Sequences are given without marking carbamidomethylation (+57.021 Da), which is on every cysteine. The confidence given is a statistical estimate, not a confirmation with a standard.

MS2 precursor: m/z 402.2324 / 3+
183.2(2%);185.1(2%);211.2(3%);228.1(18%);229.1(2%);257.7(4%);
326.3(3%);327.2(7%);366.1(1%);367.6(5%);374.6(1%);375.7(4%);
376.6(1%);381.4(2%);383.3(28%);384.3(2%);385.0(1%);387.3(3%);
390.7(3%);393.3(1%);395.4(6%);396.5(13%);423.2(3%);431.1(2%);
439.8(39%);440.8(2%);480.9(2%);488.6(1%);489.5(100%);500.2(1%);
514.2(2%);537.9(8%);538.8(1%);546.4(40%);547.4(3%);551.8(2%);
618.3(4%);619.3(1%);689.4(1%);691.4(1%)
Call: INVLNHPIER
Posterior probability: 99%
Formula: C53H89N17O15 | Calculated mass: 1203.6724 Da | Precursor mass error: +2.5 ppm | Cleavages seen: 6 of 9 | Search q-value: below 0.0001 | Measured neutral mass: 1203.675 Da | Residues whose order the peaks leave open: P7-R10
Ion assignments: 489.5: y8^2, 546.4: y9^2, 439.8: y7^2, 383.3: y6^2, 228.1: b2, 396.5: precursor-H2O^3, 327.2: b3, 257.7: y4^2, 211.2: b2-NH3, 326.3: y5^2, 423.2: b4-NH3, 514.2: y4

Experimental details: Organism(s): Eubacterium limosum. The digestion used trypsin. The mass spectrometer was Orbitrap Fusion. The fragment scans are low resolution (about ±0.5 m/z).